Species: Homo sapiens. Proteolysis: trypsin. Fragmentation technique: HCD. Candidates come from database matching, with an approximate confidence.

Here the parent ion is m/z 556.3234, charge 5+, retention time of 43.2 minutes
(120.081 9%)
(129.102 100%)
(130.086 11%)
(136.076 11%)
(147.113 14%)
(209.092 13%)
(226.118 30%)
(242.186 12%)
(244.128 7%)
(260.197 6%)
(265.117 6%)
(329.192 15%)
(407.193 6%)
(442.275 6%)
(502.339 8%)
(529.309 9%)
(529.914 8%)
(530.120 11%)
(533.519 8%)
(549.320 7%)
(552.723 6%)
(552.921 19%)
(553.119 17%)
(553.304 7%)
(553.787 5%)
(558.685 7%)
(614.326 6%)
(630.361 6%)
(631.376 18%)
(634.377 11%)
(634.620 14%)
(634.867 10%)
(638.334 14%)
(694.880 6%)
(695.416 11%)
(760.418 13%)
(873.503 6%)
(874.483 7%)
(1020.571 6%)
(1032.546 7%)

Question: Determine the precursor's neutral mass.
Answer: Multiplying (m/z − 1.00728) by 5 gives a neutral mass of 2776.581 Da.

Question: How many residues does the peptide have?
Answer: 23 amino acid residues.

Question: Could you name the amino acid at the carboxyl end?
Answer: Lysine, K.

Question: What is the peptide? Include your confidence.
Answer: DKYEKLRGDVAIKLKFLEENKIK
P(correct): 99%

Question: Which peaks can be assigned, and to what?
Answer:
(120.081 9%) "imm(F)"
(129.102 100%) "y1-H2O"
(130.086 11%) "y1-NH3"
(136.076 11%) "imm(Y)"
(147.113 14%) "y1"
(209.092 13%) "n/a"
(226.118 30%) "b2-H2O"
(242.186 12%) "y2-H2O"
(244.128 7%) "b2"
(260.197 6%) "y2"
(265.117 6%) "n/a"
(329.192 15%) "n/a"
(407.193 6%) "b3"
(442.275 6%) "n/a"
(502.339 8%) "y4"
(529.309 9%) "n/a"
(529.914 8%) "n/a"
(530.120 11%) "n/a"
(533.519 8%) "n/a"
(549.320 7%) "n/a"
(552.723 6%) "p-H2O 5+"
(552.921 19%) "p-NH3 5+"
(553.119 17%) "p-NH3 5+ 13C"
(553.304 7%) "n/a"
(553.787 5%) "n/a"
(558.685 7%) "n/a"
(614.326 6%) "n/a"
(630.361 6%) "n/a"
(631.376 18%) "y5"
(634.377 11%) "n/a"
(634.620 14%) "n/a"
(634.867 10%) "n/a"
(638.334 14%) "b11 2+"
(694.880 6%) "b12 2+"
(695.416 11%) "n/a"
(760.418 13%) "y6"
(873.503 6%) "y7"
(874.483 7%) "n/a"
(1020.571 6%) "y8"
(1032.546 7%) "n/a"

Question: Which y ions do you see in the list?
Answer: y1, y2, y4, y5, y6, y7 and y8.

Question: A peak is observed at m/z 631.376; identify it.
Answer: It is y5 at m/z 631.376: the last 5 residues (ENKIK), charge 1+.

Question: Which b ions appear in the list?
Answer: b2, b3, b11 and b12.